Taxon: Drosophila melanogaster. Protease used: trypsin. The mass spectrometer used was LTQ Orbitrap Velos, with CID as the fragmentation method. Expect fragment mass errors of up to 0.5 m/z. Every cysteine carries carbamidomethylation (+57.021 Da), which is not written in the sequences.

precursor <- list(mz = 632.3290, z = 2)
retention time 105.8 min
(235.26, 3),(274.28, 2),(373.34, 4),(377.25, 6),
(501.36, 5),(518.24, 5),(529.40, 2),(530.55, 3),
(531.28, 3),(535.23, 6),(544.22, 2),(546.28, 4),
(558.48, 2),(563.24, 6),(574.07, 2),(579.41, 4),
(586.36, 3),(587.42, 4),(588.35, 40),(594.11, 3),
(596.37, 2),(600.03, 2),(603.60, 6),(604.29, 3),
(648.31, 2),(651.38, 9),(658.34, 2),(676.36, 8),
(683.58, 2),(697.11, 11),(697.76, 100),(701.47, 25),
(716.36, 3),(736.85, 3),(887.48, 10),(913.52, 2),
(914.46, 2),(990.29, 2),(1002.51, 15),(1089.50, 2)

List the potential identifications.
1) FNDWISQVVR - 99%

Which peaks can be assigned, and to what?
y2 274.28 | y3 373.34 | b3 377.25 | y4 501.36 | a4 535.23 | b4-NH3 546.28 | b4 563.24 | y5 588.35 | a5 648.31 | b5-H2O 658.34 | b5 676.36 | y6-H2O 683.58 | y6 701.47 | y7 887.48 | y8 1002.51 | b9 1089.50

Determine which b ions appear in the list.
b3, b4, b5 and b9.

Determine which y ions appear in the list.
y2, y3, y4, y5, y6, y7 and y8.

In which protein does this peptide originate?
Alpha-mannosidase (LManII, Q8IPB7), residues 689 to 698.

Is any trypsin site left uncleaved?
None.